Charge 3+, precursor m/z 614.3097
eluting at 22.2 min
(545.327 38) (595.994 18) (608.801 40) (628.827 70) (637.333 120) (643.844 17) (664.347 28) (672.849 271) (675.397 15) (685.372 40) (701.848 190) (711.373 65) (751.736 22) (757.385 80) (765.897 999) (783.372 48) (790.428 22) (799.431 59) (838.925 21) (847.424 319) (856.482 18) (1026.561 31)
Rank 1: FYWAPTREDRIGVCK, 0.90
Chemical formula: C84H125N23O22S | Theoretical neutral mass: 1839.9090 Da | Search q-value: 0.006 | Precursor neutral mass: 1839.907 Da | Order not fixed by the main ion series: P5-E8, R10-K15
Peak assignments: 628.827 -> y11-NH3^2+ | 637.333 -> y11^2+ | 664.347 -> y12-NH3^2+ | 672.849 -> y12^2+ | 675.397 -> y6 | 757.385 -> y13-NH3^2+ | 765.897 -> y13^2+ | 790.428 -> y7 | 838.925 -> y14-NH3^2+ | 847.424 -> y14^2+

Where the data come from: The sample was taken from Arabidopsis thaliana. The sample: material: rosette leaf, StrepTactin affinity eluate. The protease here was trypsin. Instrument of acquisition: Q Exactive.